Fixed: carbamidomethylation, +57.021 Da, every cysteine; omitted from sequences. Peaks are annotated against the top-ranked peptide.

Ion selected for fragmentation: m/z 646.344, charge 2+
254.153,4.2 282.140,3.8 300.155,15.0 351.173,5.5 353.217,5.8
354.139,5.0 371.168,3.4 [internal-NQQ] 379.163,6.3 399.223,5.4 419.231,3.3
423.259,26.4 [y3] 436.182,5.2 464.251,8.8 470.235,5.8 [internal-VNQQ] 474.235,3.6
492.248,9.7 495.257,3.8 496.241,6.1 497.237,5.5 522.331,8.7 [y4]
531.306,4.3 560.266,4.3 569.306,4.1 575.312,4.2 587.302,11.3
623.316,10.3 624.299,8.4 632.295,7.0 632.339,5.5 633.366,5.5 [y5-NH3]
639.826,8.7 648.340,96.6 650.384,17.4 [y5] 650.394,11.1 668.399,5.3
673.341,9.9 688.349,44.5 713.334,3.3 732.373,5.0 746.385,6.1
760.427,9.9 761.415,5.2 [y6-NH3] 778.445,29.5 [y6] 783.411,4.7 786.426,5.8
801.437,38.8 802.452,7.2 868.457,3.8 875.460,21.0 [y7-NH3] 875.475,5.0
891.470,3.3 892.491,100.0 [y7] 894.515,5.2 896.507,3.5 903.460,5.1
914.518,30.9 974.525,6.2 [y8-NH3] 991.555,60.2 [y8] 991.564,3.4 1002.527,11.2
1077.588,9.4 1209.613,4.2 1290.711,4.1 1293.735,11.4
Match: EGNVNQQVYLK, fairly confident, 90%
Modifications: none
Molecular formula: C56H90N16O19
Monoisotopic mass: 1290.6568 Da
Matched intensity: 36%
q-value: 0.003
Protein's organism: Chryseobacterium nematophagum

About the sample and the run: Taxonomy: Chryseobacterium nematophagum. Sample details: material: culture supernatant (secreted proteins); genotype: wild type; time: overnight culture; extract: TCA precipitation. Digestion protease: trypsin. Instrument: timsTOF HT.